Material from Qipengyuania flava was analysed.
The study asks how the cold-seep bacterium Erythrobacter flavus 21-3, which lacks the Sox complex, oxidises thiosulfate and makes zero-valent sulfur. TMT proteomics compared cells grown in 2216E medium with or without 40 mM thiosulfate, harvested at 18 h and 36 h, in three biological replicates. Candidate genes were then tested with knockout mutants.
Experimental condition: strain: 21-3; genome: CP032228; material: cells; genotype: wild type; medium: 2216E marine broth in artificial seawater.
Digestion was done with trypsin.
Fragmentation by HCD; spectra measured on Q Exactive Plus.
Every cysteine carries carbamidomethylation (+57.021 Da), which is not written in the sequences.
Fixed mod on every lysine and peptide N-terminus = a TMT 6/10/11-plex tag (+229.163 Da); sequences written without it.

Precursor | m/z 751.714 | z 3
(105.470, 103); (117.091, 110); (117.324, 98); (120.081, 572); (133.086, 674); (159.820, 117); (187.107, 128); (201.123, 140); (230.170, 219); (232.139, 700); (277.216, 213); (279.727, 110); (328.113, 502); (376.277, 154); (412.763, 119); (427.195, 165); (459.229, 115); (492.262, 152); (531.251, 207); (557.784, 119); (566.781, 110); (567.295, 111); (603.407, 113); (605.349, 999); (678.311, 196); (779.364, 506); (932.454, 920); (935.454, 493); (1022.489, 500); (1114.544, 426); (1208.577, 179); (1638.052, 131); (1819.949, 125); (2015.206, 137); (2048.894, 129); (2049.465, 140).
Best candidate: DFLPDDISVSGVTFSPDGR (99%)
Modifications: only the fixed ones
Theoretical neutral mass: 2252.1164 Da
Bond coverage: 10 of 18
Residues whose order the peaks leave open: D1-F2, P4-D6, S8-V9, G11-V12, S15-D17, G18-R19
Fragment assignments: 120.081 -> imm. F | 187.107 -> internal SV | 201.123 -> internal IS | 230.170 -> intact tag | 232.139 -> y2 | 328.113 -> internal PDD | 427.195 -> y4-NH3 | 459.229 -> y9-H2O++ | 492.262 -> b2 | 531.251 -> y5 | 605.349 -> b3 | 678.311 -> y6 | 779.364 -> y7 | 932.454 -> b6 | 935.454 -> y9 | 1022.489 -> y10 | 1114.544 -> b8-H2O | 1208.577 -> y12